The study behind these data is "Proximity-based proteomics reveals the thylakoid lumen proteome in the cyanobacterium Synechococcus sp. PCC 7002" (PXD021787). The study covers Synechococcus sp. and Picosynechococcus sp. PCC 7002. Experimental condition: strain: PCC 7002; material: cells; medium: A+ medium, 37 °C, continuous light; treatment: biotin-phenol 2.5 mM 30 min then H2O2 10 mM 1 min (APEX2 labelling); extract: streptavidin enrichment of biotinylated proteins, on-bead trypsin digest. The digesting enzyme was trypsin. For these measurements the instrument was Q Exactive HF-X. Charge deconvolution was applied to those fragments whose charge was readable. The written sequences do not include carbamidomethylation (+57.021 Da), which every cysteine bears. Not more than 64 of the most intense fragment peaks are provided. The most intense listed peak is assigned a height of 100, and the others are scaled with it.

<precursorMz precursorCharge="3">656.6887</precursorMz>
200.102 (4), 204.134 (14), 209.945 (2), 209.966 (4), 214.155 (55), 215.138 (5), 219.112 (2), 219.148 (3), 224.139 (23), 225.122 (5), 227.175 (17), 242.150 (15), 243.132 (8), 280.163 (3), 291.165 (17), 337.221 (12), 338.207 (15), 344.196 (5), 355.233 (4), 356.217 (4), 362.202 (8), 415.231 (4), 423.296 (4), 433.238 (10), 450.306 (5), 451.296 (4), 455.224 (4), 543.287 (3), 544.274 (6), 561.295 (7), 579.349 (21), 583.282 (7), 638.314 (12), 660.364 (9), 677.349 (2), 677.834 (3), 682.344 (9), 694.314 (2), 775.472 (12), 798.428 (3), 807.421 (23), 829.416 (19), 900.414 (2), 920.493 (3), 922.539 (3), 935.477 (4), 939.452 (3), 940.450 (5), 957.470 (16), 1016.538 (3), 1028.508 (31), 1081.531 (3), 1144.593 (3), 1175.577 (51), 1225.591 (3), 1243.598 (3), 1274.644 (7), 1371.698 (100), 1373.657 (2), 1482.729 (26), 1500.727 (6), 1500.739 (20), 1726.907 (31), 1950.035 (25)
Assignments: nothing assigned
Possible peptides: no reliable match
Measured neutral mass: 1967.044 Da